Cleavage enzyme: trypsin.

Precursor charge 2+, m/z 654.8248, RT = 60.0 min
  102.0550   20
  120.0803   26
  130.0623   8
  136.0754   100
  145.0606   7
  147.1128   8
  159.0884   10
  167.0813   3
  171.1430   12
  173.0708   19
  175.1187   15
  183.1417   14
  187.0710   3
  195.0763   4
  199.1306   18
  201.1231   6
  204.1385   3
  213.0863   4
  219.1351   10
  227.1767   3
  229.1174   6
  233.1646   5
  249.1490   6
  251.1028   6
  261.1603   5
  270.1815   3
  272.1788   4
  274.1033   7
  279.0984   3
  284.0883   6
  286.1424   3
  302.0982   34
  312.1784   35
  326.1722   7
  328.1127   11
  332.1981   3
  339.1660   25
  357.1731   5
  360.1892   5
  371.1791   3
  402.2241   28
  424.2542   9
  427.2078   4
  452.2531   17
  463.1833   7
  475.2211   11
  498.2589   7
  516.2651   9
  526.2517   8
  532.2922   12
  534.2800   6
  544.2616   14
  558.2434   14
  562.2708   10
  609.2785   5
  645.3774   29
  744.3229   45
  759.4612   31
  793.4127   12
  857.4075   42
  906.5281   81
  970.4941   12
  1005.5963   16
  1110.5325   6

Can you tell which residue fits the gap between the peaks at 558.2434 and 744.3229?
The observed gap, 186.0795, agrees with the residue mass of tryptophan (W), 186.0793.

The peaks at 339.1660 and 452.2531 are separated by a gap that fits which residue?
The gap equals 113.0871 and corresponds to leucine or isoleucine (L/I), which has a residue mass of 113.0841.

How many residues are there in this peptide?
10 residues long.

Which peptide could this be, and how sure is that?
[Gln->pyro-Glu]-QNIILWMDHR (90%)

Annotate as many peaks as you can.
y1 (175.1187), y2 (312.1784), b3 (339.1660), a4 (424.2542), y3 (427.2078), b4 (452.2531), y4 (558.2434), y5 (744.3229), y6 (857.4075), y7 (970.4941)

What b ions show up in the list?
b3 and b4.

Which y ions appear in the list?
y1, y2, y3, y4, y5, y6 and y7.

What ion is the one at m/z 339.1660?
The annotation at m/z 339.1660 is b3, which stands for the first 3 residues (QNI), charge 1+.

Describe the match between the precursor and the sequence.
With a calculated m/z of 654.8295, the error comes to -7.2 ppm.